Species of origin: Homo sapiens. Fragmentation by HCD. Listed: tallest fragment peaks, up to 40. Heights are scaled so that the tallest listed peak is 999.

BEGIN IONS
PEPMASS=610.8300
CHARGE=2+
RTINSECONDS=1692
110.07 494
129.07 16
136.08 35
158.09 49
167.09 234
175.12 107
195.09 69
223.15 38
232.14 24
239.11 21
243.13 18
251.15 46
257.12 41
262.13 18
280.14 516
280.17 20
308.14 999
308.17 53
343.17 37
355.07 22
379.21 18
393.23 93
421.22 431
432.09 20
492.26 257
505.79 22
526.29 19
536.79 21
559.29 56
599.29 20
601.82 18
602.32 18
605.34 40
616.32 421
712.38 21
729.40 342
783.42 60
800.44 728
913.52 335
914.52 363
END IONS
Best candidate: [Acetyl]-AGHLALGAQQGR
ID confidence: 0.99
Alternatives: nothing close
Chemical formula: C51H85N19O16 | Precursor mass error: +2.7 ppm | Matched intensity: 96% | Source protein: Tubulointerstitial nephritis antigen-like (TINAGL1, Q9GZM7) | Protein's organism: Homo sapiens
Matched peaks: 110.07 -> immonium H; 129.07 -> int GA; 158.09 -> y1-NH3; 167.09 -> int GH-CO; 175.12 -> y1; 195.09 -> int GH; 223.15 -> int HL-CO; 232.14 -> y2; 251.15 -> int HL; 257.12 -> int QQ; 280.14 -> a3; 308.14 -> b3; 308.17 -> int GHL; 343.17 -> y3-NH3; 379.21 -> int GHLA; 393.23 -> a4; 421.22 -> b4; 492.26 -> b5; 559.29 -> y5; 599.29 -> y6-NH3; 601.82 -> p-H2O²⁺; 602.32 -> p-H2O²⁺+i; 605.34 -> b6; 616.32 -> y6; 712.38 -> y7-NH3; 729.40 -> y7; 783.42 -> y8-NH3; 800.44 -> y8; 913.52 -> y9; 914.52 -> y9+i